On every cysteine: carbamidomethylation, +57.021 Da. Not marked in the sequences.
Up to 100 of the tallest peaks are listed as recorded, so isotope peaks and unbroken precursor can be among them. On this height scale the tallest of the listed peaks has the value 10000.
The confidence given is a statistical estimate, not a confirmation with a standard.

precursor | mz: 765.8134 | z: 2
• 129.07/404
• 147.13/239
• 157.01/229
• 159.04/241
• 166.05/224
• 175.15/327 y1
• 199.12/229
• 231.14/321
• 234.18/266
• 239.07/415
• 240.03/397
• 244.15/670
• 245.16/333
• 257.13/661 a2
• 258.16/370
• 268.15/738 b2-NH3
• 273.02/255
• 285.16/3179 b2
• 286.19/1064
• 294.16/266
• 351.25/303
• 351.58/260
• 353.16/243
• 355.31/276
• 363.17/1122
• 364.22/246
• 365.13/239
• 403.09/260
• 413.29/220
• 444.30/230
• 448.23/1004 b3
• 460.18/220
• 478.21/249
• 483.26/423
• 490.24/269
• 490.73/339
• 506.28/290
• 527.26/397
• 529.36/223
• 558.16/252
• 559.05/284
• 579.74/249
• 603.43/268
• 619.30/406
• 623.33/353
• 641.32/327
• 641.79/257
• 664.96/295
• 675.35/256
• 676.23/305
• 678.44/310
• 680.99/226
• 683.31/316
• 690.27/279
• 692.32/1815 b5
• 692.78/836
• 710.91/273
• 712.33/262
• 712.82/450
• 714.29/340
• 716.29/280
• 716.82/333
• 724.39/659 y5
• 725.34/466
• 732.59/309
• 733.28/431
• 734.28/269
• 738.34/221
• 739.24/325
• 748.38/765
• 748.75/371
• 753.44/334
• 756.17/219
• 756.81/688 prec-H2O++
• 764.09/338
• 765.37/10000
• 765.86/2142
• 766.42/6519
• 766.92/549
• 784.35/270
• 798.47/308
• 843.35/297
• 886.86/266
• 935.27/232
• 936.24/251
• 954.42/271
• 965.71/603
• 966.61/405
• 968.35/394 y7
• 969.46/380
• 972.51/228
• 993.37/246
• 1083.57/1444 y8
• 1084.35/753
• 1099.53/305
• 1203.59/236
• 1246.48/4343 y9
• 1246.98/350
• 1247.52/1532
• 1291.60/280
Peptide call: FHYDEDEQEYR - 99%
Theoretical neutral mass: 1529.6059 Da
Matched intensity: 24%
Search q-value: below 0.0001
Protein: histidine kinase (Nmar_1046, A9A3L0)
Taxon: Nitrosopumilus maritimus
Measured neutral mass: 1529.612 Da
Order not fixed by the main ion series: F1-H2, E7-Y10

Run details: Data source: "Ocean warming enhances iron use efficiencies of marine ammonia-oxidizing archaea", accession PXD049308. Sample: Nitrosopumilus maritimus SCM1. Sample conditions: strain: SCM1; material: whole cells; medium: trace metal clean medium with 1 mM ammonia. Proteins were digested with trypsin. Run on Orbitrap Fusion. Fragment m/z values are accurate only to about 0.5.